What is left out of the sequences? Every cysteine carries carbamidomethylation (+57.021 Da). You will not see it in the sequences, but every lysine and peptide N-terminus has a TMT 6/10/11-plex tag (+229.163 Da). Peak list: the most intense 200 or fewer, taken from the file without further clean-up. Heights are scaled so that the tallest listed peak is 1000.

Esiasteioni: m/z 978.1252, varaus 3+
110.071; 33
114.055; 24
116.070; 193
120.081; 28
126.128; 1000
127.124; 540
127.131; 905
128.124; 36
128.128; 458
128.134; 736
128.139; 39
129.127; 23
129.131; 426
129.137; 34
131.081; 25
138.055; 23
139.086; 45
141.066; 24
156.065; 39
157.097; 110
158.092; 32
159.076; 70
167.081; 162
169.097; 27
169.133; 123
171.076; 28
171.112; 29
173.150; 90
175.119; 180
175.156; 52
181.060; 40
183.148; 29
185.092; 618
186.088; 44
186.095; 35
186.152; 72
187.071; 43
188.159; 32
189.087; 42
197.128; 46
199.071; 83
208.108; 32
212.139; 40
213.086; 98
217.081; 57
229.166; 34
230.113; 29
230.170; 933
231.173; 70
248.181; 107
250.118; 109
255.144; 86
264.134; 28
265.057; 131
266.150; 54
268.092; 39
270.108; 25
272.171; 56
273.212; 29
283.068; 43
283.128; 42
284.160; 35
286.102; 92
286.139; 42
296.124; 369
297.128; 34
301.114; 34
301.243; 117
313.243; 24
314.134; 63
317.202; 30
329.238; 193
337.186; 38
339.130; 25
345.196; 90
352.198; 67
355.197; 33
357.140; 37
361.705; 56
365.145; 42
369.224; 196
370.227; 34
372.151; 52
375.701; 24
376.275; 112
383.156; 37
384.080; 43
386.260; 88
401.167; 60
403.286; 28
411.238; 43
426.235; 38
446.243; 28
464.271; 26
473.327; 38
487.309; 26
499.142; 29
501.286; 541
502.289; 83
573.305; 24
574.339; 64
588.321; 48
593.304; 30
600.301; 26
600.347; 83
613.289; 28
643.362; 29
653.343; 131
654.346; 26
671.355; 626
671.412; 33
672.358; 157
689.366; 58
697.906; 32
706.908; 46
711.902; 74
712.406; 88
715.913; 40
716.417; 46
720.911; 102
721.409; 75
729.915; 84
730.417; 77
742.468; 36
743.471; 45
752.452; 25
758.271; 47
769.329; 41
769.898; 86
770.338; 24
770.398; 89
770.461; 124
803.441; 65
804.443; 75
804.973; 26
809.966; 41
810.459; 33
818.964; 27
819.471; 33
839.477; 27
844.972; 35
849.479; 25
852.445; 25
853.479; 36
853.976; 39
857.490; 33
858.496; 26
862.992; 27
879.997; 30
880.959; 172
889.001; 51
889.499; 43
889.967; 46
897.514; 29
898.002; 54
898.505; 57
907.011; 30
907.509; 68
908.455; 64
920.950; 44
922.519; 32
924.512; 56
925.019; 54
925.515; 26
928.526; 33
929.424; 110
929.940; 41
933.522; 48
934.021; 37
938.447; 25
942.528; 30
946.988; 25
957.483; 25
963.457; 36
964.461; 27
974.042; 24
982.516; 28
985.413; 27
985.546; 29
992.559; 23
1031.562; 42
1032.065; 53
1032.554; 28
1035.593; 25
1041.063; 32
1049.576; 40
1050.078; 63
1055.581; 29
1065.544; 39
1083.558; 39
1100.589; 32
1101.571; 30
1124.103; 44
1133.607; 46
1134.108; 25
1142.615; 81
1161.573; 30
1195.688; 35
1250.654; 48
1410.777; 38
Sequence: VGDST[Phospho]PVSEKPVSAAVDANASES[Phospho]P [70%]; alternatively VGDSTPVS[Phospho]EKPVSAAVDANASES[Phospho]P [30%]
Protein: Golgi reassembly-stacking protein 2 (GORASP2, Q9H8Y8)
Precursor neutral mass: 2931.354 Da
Ion assignments under the best match: 126.128 -> reporter, 230.170 -> intact tag, 127.131 -> reporter, 128.134 -> reporter, 671.355 -> b5-H3PO4+, 185.092 -> y2-H3PO4+, 501.286 -> b3+, 127.124 -> reporter, 128.128 -> reporter, 129.131 -> reporter, 329.238 -> b1+, 116.070 -> y1+, 672.358 -> b5-H3PO4+ 13C, 265.057 -> y2-H2O+, 770.461 -> int. PVSEK, 301.243 -> a1+, 720.911 -> b10-H3PO4++, 770.398 -> b10++ 13C, 386.260 -> b2+, 769.898 -> b10++, 502.289 -> b3+ 13C, 721.409 -> b10-H3PO4++ 13C, 231.173 -> intact tag 13C, 574.339 -> int. SEK, 314.134 -> y3-H3PO4+, 401.167 -> y4-H3PO4+, 898.505 -> b14-H3PO4++ 13C, 898.002 -> b14-H3PO4++, 266.150 -> int. PVS-H2O, 372.151 -> int. DANA, 588.321 -> b4+, 933.522 -> b15-H3PO4++, 283.068 -> y2+, 384.080 -> int. DST[Phospho], 286.139 -> int. AVD, 769.329 -> b5+, 1083.558 -> b9-H3PO4+, 128.139 -> reporter, 426.235 -> int. PVSAA, 934.021 -> b15-H3PO4++ 13C, 128.124 -> reporter, 186.095 -> y2-H3PO4+ 13C, 284.160 -> int. PVS, 129.137 -> reporter, 301.114 -> int. DAN, 819.471 -> b12-H3PO4++ 13C, 355.197 -> int. PVSA, 230.113 -> int. SAA, 499.142 -> y4+, 982.516 -> b15++, 818.964 -> b12-H3PO4++, 946.988 -> b14++, 770.338 -> b5+ 13C, 129.127 -> reporter

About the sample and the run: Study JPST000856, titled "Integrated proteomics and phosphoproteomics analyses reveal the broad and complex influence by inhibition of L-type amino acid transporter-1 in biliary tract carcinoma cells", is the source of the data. Sample from Homo sapiens. Digestion of the proteins employed trypsin. Acquisition was done on Q Exactive.